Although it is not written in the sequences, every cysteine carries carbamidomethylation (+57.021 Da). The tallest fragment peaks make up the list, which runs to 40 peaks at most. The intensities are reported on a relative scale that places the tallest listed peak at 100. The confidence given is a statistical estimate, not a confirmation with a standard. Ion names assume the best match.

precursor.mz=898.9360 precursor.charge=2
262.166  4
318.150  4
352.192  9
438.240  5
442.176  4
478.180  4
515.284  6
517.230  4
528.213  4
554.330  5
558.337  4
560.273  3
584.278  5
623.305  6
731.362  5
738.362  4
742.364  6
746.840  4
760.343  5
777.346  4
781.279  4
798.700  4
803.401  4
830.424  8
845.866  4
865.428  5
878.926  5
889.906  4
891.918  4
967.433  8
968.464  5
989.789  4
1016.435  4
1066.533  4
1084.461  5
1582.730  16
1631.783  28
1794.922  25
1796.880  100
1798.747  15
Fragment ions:
y14 1582.730
b3 352.192
y9 967.433
b7 830.424
b6 731.362
b5 584.278
y10 1066.533
Candidate peptides: {"TIHMTFVPDEEVGGHK": "very likely"}
Calculated monoisotopic mass: 1795.8563 Da
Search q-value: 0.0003
Source protein: Aminoacylase-1 (Acy1, Q99JW2)
Residues: 138-153
Species: Mus musculus
Observed mass: 1795.857 Da

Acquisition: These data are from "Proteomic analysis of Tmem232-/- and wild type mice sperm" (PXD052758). Biological source: Mus musculus. The digestion used trypsin. MS instrument: timsTOF Pro. Fragment m/z values are singly charged equivalents where a charge could be assigned, and as recorded otherwise.